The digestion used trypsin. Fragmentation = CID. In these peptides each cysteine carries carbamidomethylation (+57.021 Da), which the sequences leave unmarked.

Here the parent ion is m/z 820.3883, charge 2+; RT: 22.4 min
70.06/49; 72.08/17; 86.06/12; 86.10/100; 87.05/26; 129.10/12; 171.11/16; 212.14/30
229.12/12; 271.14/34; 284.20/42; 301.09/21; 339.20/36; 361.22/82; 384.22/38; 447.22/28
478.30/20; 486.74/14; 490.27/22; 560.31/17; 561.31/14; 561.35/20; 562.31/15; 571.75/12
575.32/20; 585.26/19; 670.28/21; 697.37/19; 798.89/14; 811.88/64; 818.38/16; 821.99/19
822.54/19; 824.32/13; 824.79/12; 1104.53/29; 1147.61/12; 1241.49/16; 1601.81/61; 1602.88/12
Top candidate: not identified
Precursor neutral mass: 1638.762 Da